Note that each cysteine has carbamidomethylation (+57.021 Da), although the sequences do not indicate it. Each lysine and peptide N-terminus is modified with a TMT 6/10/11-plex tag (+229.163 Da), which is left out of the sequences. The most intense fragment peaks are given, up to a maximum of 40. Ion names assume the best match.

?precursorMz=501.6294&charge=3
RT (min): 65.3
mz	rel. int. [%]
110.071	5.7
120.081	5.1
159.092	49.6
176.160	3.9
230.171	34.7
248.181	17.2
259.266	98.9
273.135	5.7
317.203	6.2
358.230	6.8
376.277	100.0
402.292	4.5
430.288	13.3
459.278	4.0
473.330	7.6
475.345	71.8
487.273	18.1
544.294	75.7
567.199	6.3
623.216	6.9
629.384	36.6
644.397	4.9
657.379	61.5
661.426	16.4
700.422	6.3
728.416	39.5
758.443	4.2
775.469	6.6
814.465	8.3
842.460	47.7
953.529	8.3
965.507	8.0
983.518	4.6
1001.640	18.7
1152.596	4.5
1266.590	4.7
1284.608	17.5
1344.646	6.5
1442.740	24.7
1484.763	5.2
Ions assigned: {"376.277": "y1 +K", "475.345": "y2 +V", "661.426": "y3 +W", "775.469": "y4 +N", "358.230": "b2 +GA", "487.273": "b3 +E", "544.294": "b4 +G", "657.379": "b5 +L", "728.416": "b6 +A", "842.460": "b7 +N", "644.397": "y3-NH3", "758.443": "y4-NH3", "459.278": "a3", "629.384": "a5", "700.422": "a6", "814.465": "a7", "159.092": "imm W", "230.171": "whole tag"}
Leading candidate: GAEGLANWVK (almost certain)
Monoisotopic mass: 1501.8659 Da | Precursor mass error: +0.3 ppm | Bond coverage: 8 of 9 | Source protein: Pyruvate carboxylase (pyc, Q9KWU4) | Position in protein: 520-529 | Taxon: Bacillus subtilis | Order not fixed by the main ion series: G1-A2

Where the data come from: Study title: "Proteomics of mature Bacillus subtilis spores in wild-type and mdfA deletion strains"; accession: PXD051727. The specimen is from Bacillus subtilis PY79. Recorded for this sample: strain: PY79; material: mature spores; extract: high pH reversed-phase peptide fraction; fraction: 6. Digest: trypsin. What were the spectra measured on? Orbitrap Fusion.